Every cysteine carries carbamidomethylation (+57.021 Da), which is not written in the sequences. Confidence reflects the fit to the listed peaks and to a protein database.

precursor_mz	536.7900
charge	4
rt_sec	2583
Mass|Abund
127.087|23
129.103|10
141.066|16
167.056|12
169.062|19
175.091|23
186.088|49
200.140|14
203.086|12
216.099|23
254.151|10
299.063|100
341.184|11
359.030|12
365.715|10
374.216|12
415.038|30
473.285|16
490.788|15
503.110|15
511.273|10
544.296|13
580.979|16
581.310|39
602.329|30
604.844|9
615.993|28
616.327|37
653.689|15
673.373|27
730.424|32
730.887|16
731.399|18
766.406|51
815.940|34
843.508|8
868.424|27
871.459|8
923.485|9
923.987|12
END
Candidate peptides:
1. ANLSQVADHLDHIKEVAGAR (confidence 0.99)
Chemical formula: C91H150N30O30; Theoretical neutral mass: 2143.1134 Da; Backbone bonds with an ion: 13 of 19; Observed mass: 2143.131 Da; Order not fixed by the main ion series: A1-N2, S4-Q5, L10-D11, A17-R20
Matched peaks: 169.062: b2-NH3, 186.088: b2, 216.099: internal SQ, 365.715: y7++, 374.216: y4, 473.285: y5, 490.788: y9++, 511.273: y14+++, 544.296: y15+++, 602.329: y6, 604.844: y11++, 615.993: y17+++, 616.327: y17+++ isotope, 653.689: y18+++, 673.373: y12++, 730.424: y7, 730.887: y13++, 766.406: y14++, 815.940: y15++, 843.508: y8, 871.459: y16-NH3++, 923.485: y17++, 923.987: y17++ isotope

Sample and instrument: Taxon: Homo sapiens. The protease here was trypsin. Frag. method: HCD.